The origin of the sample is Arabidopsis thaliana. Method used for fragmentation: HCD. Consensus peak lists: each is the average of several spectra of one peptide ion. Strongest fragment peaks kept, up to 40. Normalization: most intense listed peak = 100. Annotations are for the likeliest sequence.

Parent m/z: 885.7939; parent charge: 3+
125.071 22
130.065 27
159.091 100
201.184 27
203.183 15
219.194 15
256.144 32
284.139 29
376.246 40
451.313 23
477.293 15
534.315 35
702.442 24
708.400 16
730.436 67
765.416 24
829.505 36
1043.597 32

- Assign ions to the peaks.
  y1 at 451.31, y3 at 708.40, y4 at 765.42, b1 at 376.25, b2 at 477.29, b3 at 534.32, b5 at 730.44, b6 at 829.51, b8 at 1043.60, a5 at 702.44, internal PW-28 at 256.14, internal PW at 284.14, imm W at 159.09

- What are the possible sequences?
  [+304.2054]-ATGPVVVDFWAPWC[+57.0215]GPC[+57.0215]K[+304.2054]
P(correct): 0.99

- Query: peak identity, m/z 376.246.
  At m/z 376.246 the ion is b1, which denotes the first residue (A), charge 1+.

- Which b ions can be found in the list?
  b1, b2, b3, b5, b6 and b8.